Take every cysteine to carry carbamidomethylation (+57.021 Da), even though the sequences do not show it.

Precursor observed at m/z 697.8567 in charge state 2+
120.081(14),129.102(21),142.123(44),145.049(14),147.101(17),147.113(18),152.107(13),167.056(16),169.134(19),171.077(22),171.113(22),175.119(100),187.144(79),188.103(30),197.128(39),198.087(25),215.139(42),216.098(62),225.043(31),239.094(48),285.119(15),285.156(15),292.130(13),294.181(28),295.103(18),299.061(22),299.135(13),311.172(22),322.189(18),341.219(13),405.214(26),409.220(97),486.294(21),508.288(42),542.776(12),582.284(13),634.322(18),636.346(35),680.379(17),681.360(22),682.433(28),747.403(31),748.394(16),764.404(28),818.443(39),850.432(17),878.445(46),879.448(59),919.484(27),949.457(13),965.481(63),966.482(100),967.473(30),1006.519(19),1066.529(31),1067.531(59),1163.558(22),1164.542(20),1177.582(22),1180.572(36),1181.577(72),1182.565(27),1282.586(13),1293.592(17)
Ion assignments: 175.119 (y1), 409.220 (y3), 187.144 (a2), 965.481 (y8), 878.445 (y7), 508.288 (y4), 215.139 (b2), 197.128 (b2-H2O), 1180.572 (y10), 636.346 (y5), 1066.529 (y9), 764.404 (y6), 311.172 (b3-H2O), 322.189 (y2), 120.081 (imm. F)
Possible peptides: {"LTNTSNQQVSFR": "99%"}
Elemental formula: C58H95N19O21
Monoisotopic mass: 1393.6950 Da
Error: +2.8 ppm
Explained intensity: 35%
Protein's organism: Chlamydomonas reinhardtii
Neutral mass: 1393.699 Da
Stretches of unproven order: L1-T2

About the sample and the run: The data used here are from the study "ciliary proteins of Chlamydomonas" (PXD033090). Sample from Chlamydomonas reinhardtii. Cilia isolated by pH shock deciliation and sucrose gradient; RIPA lysis, acetone precipitation, reduction/alkylation, trypsin digestion in SDC; nano-LC C18 (EASY-nLC1200) on Q Exactive HF-X, DDA top 20 HCD; label-free quantification. Recorded for this sample: strain: 21gr (CC-1690, mt+); genotype: wild type; material: cilia. Proteins were cut into peptides with trypsin. Note that fragmentation was by HCD.